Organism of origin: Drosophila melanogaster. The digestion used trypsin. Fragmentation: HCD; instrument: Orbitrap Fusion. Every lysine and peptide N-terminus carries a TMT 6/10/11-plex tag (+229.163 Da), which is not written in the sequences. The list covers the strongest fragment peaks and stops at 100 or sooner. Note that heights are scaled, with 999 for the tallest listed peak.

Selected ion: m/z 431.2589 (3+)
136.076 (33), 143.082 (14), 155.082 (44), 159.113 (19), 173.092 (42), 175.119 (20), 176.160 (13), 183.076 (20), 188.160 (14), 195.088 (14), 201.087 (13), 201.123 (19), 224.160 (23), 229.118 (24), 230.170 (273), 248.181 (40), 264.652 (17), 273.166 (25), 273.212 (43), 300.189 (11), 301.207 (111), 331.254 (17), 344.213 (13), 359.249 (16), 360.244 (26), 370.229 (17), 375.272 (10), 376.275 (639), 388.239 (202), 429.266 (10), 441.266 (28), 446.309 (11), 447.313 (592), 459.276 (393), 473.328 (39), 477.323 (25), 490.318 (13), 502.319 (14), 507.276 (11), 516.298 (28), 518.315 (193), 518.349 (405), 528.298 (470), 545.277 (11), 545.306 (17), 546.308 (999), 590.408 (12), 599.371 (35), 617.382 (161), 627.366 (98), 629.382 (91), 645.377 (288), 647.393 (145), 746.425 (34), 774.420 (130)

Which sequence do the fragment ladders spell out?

Precursor (3+) at m/z 431.2589: neutral mass 1290.755 Da.

y series, reading in from the C-terminus, initial value water plus a proton (19.018):
y1 376.275: +357.257 = K(+229.16)
y2 447.313: +71.038 = A
y3 518.349: +71.036 = A
y4 647.393: +129.044 = E
Last y ion to MH+: 644.37 = an unread stretch

b ions in order from the N-terminus, measured from a proton (1.007):
b1 301.207: +300.200 = A with the terminal +229.16
b2 388.239: +87.032 = S
b3 459.276: +71.037 = A
b4 546.308: +87.032 = S
b5 645.377: +99.069 = V
b6 774.420: +129.043 = E
Beyond the last b ion, up to the whole peptide (MH+, less water): 499.33 = an unread stretch

The matched peptide is ASASVEAAK, calculated mass 1290.755 Da.

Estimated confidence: confident
Annotation: 143.082 [internal AA] | 173.092 [internal EA-CO] | 183.076 [internal EA-H2O] | 201.087 [internal EA] | 201.123 [internal VE-CO] | 224.160 [y2++] | 229.118 [internal VE] | 230.170 [whole tag] | 273.212 [a1] | 301.207 [b1] | 359.249 [y1-NH3] | 360.244 [a2] | 370.229 [b2-H2O] | 376.275 [y1] | 388.239 [b2] | 441.266 [b3-H2O] | 447.313 [y2] | 459.276 [b3] | 518.315 [a4] | 518.349 [y3] | 528.298 [b4-H2O] | 546.308 [b4] | 617.382 [a5] | 627.366 [b5-H2O] | 629.382 [y4-H2O] | 645.377 [b5] | 647.393 [y4] | 746.425 [a6] | 774.420 [b6]